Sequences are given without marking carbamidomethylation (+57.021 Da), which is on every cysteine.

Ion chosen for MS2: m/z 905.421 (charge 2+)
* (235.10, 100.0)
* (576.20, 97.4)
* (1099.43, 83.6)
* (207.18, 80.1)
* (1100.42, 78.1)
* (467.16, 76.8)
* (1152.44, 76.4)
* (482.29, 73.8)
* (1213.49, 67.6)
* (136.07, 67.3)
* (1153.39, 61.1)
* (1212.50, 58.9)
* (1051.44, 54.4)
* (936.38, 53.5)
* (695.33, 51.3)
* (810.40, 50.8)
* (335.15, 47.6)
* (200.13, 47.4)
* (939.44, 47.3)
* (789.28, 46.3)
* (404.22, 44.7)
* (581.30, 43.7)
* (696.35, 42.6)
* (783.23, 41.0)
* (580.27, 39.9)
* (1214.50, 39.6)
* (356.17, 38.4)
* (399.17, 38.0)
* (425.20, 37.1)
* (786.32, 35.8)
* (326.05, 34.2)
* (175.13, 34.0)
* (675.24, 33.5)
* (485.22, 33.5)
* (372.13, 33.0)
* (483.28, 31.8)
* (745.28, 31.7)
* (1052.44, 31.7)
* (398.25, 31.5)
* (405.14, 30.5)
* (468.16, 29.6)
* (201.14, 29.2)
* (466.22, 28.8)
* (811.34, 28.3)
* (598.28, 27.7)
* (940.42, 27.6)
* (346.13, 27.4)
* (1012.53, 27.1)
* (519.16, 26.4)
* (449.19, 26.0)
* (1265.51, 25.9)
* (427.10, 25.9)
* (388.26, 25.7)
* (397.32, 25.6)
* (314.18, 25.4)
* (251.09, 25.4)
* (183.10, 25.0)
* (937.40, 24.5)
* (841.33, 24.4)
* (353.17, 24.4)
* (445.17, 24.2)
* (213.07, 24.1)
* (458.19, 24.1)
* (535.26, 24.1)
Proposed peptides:
1. SFYSILCEDGGVFSTK (99%)
Modifications: only the fixed ones; Formula: C81H120N18O27S; Explained intensity: 39%; Bond coverage: 11 of 15; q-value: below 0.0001; From protein: Fungal lipase-type domain-containing protein (Tery_3825, Q10Y05); Protein positions: 122-137; Organism: Trichodesmium erythraeum; Observed mass: 1808.827 Da; Stretches of unproven order: S1-F2, S14-K16
Peak annotations: 235.10 = b2, 1099.43 = y10, 207.18 = a2, 467.16 = b4-H2O, 482.29 = y4, 136.07 = Imm-Y, 1212.50 = y11, 695.33 = y7, 810.40 = y8, 335.15 = y3, 939.44 = y9, 581.30 = y5, 580.27 = b5-H2O, 485.22 = b4, 483.28 = y4 iso1, 398.25 = b3, 468.16 = b4-H2O iso1, 811.34 = y8 iso1, 598.28 = b5, 940.42 = y9 iso1

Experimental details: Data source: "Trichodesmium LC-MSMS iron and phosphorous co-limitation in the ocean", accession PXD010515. The sample is from Trichodesmium erythraeum IMS101. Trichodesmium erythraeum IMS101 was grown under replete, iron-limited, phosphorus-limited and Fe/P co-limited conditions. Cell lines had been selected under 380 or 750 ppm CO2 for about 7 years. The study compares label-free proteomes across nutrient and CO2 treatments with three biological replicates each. Proteins were proteolysed with trypsin. MS/MS acquired on Orbitrap Fusion. Fragment tolerance: 0.5 m/z.